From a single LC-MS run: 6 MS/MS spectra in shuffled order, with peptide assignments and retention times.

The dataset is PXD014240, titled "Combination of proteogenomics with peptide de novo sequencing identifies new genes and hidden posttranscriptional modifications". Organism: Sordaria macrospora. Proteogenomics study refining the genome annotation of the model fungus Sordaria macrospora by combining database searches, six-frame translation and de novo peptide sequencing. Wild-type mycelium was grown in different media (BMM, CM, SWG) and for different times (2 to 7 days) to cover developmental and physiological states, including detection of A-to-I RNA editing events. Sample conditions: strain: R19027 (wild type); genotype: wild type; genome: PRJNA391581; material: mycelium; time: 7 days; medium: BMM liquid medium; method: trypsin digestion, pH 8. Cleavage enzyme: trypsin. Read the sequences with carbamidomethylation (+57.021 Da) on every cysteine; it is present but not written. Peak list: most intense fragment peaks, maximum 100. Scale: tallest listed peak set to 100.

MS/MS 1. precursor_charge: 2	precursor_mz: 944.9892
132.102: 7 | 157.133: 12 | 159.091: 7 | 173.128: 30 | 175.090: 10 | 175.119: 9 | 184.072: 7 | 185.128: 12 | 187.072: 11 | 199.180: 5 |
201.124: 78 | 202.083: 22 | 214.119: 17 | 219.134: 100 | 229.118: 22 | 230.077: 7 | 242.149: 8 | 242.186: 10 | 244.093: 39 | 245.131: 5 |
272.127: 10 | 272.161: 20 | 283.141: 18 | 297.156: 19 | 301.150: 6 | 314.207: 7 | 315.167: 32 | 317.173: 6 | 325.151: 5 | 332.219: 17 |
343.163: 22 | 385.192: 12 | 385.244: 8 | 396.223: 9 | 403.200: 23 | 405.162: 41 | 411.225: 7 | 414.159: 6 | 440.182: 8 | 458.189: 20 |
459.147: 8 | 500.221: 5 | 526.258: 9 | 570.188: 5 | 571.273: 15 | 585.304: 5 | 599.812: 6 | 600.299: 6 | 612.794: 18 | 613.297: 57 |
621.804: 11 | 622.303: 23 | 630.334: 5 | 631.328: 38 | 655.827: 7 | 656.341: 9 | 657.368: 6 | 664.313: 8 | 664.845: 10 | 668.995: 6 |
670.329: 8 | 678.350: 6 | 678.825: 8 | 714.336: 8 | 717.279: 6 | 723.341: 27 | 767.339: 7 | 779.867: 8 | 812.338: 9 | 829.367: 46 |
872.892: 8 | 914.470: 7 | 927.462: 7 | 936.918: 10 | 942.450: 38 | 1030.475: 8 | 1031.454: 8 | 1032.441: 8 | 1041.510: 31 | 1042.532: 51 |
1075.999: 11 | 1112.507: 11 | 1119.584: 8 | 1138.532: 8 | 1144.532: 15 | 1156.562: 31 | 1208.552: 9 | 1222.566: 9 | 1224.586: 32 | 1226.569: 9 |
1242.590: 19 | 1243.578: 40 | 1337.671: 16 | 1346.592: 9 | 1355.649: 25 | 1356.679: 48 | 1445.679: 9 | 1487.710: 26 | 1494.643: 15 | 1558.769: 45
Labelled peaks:
132.102 y1
219.134 y2
332.219 y3
242.186 b2
600.299 b5
714.336 b6
829.367 b7
942.450 b8
1041.510 b9
1242.590 b11
621.804 b11++
678.350 b12++
201.124 y2-H2O
314.207 y3-H2O
385.244 y4-H2O
812.338 b7-NH3
1138.532 b10-NH3
1224.586 b11-H2O
612.794 b11-H2O++
613.297 b11-NH3++
1337.671 b12-H2O
272.161 int(ALS)
283.141 int(VNS-H2O)
297.156 int(NSI-H2O)
301.150 int(VNS)
315.167 int(NSI)
343.163 int(NDI)
403.200 int(SIMA)
458.189 int(DNDI)
459.147 int(NDND)
Candidate: LKENDNDIVNSIMALSI
Estimated probability: 99%
Alternative assignments: none found
RT (min): 93.1

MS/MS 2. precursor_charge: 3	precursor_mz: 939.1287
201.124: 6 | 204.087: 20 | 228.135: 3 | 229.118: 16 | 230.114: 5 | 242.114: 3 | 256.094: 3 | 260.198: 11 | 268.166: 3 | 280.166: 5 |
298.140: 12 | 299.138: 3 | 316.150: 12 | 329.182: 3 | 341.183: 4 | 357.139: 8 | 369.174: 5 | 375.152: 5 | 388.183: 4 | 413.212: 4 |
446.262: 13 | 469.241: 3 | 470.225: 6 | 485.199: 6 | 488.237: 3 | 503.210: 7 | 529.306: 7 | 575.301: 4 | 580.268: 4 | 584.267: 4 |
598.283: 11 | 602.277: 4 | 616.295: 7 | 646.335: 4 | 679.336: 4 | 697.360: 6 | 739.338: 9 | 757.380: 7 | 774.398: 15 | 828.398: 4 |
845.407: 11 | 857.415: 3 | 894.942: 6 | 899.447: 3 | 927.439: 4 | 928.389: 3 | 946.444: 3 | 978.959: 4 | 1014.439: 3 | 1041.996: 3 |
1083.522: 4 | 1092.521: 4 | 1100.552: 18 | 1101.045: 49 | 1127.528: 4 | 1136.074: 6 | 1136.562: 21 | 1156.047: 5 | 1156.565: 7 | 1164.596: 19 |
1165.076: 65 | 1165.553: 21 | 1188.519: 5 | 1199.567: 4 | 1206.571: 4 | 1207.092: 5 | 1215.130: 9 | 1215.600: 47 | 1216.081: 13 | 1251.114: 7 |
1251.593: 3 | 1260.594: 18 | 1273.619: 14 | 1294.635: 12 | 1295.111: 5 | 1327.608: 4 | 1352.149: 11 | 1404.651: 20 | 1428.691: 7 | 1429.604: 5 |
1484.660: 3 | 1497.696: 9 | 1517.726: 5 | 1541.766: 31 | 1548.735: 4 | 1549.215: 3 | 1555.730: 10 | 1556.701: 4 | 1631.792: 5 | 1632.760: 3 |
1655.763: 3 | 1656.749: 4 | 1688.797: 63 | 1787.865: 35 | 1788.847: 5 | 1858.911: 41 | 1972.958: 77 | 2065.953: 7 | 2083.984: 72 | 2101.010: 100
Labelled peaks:
260.198 y2
446.262 y4
575.301 y5
646.335 y6
774.398 y7
946.444 y9
1273.619 y12
1404.651 y13
1517.726 y14
1631.792 y15
1688.797 y16
1787.865 y17
1858.911 y18
1972.958 y19
2101.010 y20
1100.552 y21++
1136.074 y22++
229.118 b2
316.150 b3
488.237 b5
616.295 b7
757.380 y7-NH3
1199.567 y11-NH3
2083.984 y20-NH3
1041.996 y20-H2O++
1127.528 y22-NH3++
1156.047 y23-NH3++
1206.571 y24-NH3++
298.140 b3-H2O
369.174 b4-H2O
470.225 b5-H2O
598.283 b7-H2O
697.360 b8-H2O
201.124 a2
228.135 int(VQ)
230.114 int(ATG)
329.182 int(TGAV)
375.152 int(DSAT)
413.212 int(AVQN)
Candidate: IDSATGAVQNAVGNIMGNRGDQAEGELK
Estimated probability: 99%
Alternative assignments: none found
RT (min): 59.9

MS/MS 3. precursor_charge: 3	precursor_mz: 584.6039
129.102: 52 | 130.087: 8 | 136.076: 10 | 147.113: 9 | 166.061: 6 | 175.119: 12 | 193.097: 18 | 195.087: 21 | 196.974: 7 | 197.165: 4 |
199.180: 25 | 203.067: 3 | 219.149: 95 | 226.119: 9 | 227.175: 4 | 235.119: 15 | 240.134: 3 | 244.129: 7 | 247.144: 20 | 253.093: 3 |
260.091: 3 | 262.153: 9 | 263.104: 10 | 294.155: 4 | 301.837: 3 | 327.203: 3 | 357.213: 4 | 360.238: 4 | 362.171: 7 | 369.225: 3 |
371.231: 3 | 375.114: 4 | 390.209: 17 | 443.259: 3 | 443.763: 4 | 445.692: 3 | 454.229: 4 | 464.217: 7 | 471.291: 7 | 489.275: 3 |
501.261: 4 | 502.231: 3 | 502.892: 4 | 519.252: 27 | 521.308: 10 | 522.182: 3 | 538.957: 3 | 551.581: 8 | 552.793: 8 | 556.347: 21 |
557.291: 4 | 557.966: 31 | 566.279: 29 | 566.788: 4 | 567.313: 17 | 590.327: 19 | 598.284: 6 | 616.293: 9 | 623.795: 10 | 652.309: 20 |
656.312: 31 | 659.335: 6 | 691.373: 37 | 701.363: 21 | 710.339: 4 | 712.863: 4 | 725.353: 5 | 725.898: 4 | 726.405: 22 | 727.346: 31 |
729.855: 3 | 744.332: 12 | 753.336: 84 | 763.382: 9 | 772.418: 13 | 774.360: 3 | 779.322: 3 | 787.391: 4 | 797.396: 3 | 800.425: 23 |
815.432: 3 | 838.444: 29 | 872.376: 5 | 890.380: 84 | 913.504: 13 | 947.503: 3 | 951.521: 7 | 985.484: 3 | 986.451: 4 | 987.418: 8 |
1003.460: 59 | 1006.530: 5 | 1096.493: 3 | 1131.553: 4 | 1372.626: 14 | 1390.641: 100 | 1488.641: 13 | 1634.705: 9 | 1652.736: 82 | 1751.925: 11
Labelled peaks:
175.119 y1
262.153 y2
390.209 y3
519.252 y4
656.312 y5
727.346 y6
890.380 y7
445.692 y7++
1003.460 y8
502.231 y8++
1131.553 y9
566.279 y9++
623.795 y10++
652.309 y11++
1390.641 y12
464.217 y12+++
753.336 y13++
1652.736 y14
551.581 y14+++
247.144 b2
362.171 b3
1096.493 b10
872.376 y7-H2O
1372.626 y12-H2O
1488.641 y13-NH3
744.332 y13-H2O++
1634.705 y14-H2O
219.149 a2
203.067 int(DS)
244.129 int(DK)
263.104 int(FD)
357.213 int(DKI)
375.114 int(DSGD)
Candidate: VFDSGDKIM[+31.9898]AHEQSR
Estimated probability: 90%
Alternative assignments: none found
RT (min): 11.0

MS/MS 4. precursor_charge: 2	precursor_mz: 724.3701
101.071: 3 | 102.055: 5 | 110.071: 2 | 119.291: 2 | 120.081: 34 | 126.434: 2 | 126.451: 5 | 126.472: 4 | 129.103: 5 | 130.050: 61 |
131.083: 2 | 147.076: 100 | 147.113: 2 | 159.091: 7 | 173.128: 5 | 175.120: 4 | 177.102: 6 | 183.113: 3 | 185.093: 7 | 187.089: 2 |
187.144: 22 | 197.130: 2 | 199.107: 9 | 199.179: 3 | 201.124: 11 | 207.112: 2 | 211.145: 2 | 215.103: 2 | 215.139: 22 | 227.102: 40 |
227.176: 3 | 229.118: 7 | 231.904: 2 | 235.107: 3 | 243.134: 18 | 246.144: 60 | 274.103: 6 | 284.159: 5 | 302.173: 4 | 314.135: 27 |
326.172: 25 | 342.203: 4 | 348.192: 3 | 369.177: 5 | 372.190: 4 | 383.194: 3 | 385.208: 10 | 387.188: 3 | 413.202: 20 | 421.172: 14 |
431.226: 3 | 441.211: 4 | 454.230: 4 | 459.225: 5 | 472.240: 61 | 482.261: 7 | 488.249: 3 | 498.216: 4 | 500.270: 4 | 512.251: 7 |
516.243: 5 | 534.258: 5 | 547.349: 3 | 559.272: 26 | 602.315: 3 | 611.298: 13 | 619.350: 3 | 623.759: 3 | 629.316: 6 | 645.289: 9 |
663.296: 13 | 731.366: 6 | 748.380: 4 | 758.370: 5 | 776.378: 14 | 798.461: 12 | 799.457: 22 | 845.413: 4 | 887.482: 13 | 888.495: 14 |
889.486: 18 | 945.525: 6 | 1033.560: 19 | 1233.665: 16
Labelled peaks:
147.076 y1
246.144 y2
472.240 y4
559.272 y5
243.134 b2
663.296 b6
776.378 b7
130.050 y1-NH3
229.118 y2-NH3
454.230 y4-H2O
372.190 b3-H2O
459.225 b4-H2O
645.289 b6-H2O
758.370 b7-H2O
102.055 a1
215.139 a2
173.128 int(LS-CO)
183.113 int(LS-H2O)
185.093 int(SP)
199.107 int(PE-CO)
199.179 int(LL-CO)
201.124 int(LS)
207.112 int(FS-CO)
227.102 int(PE)
227.176 int(LL)
235.107 int(FS)
274.103 int(SAD)
314.135 int(SPE)
326.172 int(PEV)
342.203 int(DLL)
348.192 int(LFS)
387.188 int(SADL)
413.202 int(SPEV)
421.172 int(FSAD)
101.071 immonium Q
120.081 immonium F
Candidate: ELFSADLLSPEVQ
Estimated probability: 99%
Alternative assignments: none found
RT (min): 91.8

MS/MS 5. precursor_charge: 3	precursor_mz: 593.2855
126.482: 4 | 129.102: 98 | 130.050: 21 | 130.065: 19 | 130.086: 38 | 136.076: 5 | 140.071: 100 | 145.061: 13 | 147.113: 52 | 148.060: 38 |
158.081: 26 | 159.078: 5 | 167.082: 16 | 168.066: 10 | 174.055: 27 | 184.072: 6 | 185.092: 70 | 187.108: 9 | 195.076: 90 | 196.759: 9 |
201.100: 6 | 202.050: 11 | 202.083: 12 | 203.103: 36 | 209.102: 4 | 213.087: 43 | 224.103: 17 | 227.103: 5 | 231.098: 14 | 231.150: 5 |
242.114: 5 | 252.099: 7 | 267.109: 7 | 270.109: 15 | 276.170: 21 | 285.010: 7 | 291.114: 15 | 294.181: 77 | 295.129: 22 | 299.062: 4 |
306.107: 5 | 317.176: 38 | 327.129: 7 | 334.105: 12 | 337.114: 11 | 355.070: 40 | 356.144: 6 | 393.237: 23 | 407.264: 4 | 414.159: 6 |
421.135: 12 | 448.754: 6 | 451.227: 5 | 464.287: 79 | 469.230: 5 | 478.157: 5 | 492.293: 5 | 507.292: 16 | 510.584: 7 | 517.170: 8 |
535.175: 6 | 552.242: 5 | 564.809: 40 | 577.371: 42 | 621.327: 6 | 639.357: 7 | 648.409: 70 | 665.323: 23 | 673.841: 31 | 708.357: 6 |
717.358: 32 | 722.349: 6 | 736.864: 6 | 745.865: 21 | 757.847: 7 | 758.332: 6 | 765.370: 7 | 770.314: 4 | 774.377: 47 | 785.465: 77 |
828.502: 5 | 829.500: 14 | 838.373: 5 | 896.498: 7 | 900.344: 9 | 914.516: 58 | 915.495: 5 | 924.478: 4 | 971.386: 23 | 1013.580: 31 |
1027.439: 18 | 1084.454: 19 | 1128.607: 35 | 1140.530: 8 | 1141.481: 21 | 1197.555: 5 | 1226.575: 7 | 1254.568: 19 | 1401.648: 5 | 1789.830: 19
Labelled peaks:
147.113 y1
294.181 y2
407.264 y3
464.287 y4
577.371 y5
648.409 y6
785.465 y7
393.237 y7++
914.516 y8
1013.580 y9
507.292 y9++
1128.607 y10
564.809 y10++
673.841 y11++
717.358 y12++
745.865 y13++
774.377 y14++
231.098 b2
129.102 y1-H2O
130.086 y1-NH3
276.170 y2-H2O
896.498 y8-H2O
448.754 y8-H2O++
665.323 y11-NH3++
708.357 y12-H2O++
736.864 y13-H2O++
765.370 y14-H2O++
213.087 b2-H2O
270.109 b3-H2O
327.129 b4-H2O
414.159 b5-H2O
203.103 a2
145.061 int(GS)
159.078 int(TG)
184.072 int(GGS-H2O)
202.083 int(GGS)
209.102 int(HA)
267.109 int(EH)
306.107 int(SW[+31.9898])
334.105 int(W[+31.9898]D)
421.135 int(SW[+31.9898]D)
478.157 int(GSW[+31.9898]D)
Candidate: ETGGSW[+31.9898]DVEHAIGLFK
Estimated probability: 90%
Alternative assignments: none found
RT (min): 64.1

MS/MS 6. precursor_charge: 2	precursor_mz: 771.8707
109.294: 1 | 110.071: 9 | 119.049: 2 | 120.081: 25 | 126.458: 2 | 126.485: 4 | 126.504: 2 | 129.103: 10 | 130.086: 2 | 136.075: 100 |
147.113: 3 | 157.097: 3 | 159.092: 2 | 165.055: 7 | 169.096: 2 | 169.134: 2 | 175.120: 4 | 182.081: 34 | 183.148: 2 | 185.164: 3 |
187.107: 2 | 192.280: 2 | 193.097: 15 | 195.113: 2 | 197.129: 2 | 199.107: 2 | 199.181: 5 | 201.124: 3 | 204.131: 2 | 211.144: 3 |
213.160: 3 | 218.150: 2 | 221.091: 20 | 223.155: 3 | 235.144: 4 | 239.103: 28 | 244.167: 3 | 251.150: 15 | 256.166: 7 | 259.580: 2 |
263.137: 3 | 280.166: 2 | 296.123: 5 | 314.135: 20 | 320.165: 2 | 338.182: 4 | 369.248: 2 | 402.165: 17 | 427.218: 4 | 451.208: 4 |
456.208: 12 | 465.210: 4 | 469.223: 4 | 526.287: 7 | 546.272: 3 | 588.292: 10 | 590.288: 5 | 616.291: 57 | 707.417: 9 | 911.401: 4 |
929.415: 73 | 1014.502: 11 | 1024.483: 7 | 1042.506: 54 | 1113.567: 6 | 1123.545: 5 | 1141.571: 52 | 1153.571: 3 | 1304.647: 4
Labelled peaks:
182.081 y1
239.103 y2
402.165 y3
251.150 b2
338.182 b3
469.223 b4
616.291 b5
929.415 b8
465.210 b8++
1042.506 b9
1141.571 b10
221.091 y2-H2O
451.208 b4-H2O
911.401 b8-H2O
456.208 b8-H2O++
1024.483 b9-H2O
223.155 a2
588.292 a5
1014.502 a9
185.164 int(LV-CO)
199.107 int(PT)
201.124 int(LS)
213.160 int(LV)
235.144 int(VY-CO)
263.137 int(VY)
296.123 int(PTD-H2O)
314.135 int(PTD)
427.218 int(PTDL)
526.287 int(PTDLV)
110.071 immonium H
120.081 immonium F
136.075 immonium Y
Candidate: HLSMFPTDLVYGY
Estimated probability: 99%
Alternative assignments: none found
RT (min): 85.1